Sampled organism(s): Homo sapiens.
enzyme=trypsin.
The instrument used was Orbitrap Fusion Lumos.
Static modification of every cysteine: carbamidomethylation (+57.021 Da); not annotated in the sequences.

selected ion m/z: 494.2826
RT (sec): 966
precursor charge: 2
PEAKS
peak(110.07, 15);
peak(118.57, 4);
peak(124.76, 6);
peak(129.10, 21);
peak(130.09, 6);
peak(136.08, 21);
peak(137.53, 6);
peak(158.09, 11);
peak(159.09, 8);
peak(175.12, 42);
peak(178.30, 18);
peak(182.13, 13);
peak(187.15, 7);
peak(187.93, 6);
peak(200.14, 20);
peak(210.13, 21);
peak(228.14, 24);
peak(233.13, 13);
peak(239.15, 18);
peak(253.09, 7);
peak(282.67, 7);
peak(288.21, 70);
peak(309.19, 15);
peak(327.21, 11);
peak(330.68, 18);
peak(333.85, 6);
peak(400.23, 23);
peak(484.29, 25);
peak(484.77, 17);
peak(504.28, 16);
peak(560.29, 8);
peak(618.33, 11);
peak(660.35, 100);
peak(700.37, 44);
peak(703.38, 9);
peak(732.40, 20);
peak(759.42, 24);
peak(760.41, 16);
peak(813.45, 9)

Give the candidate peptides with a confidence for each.
  VRLDSELR, probability 90%

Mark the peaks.
288.21 [y(2)], 700.37 [b(6)], 175.12 [y(1)], 484.29 [b(4)], 732.40 [y(6)], 239.15 [b(2)-NH3], 504.28 [y(4)], 158.09 [y(1)-NH3], 813.45 [b(7)]

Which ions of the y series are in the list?
y1, y2, y4 and y6.

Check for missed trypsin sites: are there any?
1; cleavage was missed after R2.